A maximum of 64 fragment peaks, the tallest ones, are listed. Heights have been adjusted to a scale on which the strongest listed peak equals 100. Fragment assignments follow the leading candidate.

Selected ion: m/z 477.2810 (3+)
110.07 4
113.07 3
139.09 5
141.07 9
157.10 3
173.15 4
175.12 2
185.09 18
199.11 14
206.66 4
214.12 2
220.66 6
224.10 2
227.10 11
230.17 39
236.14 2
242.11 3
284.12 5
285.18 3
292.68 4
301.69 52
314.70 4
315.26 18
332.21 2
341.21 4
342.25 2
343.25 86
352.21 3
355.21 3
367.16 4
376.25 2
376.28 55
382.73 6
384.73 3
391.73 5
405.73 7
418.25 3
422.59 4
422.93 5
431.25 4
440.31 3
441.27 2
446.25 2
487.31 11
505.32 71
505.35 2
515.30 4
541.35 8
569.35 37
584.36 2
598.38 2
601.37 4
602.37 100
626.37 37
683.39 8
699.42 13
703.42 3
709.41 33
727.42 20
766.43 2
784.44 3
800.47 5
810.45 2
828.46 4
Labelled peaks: 376.28 (y1 +K(tmt)); 505.32 (y2 +E); 602.37 (y3 +P); 301.69 (y3++); 703.42 (y4 +T); 352.21 (y4++); 343.25 (b1 +(tmt)-L); 440.31 (b2 +P); 569.35 (b3 +E); 626.37 (b4 +G); 727.42 (b5 +T); 828.46 (b6 +T); 487.31 (y2-H2O); 584.36 (y3-H2O); 292.68 (y3-H2O++); 709.41 (b5-H2O); 810.45 (b6-H2O); 315.26 (a1); 541.35 (a3); 598.38 (a4); 699.42 (a5); 800.47 (a6); 199.11 (internal-TP); 227.10 (internal-PE); 284.12 (internal-PEG); 230.17 (tag ion)
Best hit: (tmt)-LPEGTTPEK(tmt) - near certain, 99%
Mods: a TMT 6/10/11-plex tag on the N-terminus and a TMT 6/10/11-plex tag on K9; Elemental formula: C58[13C]8H110N12[15N]2O20; Share of listed intensity explained: 81%; Bond coverage: 8 of 8; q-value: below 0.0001; Neutral mass: 1428.821 Da; Residues the ladder does not order: none

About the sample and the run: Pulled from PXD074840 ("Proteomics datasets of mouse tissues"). The sample was obtained from Mus musculus. Experimental condition: strain: C57BL/6N; sex: male and female mixed in TMT set. Peptides were produced with trypsin as the protease. Peptides were fragmented with HCD and the spectra were recorded on Orbitrap Exploris 240.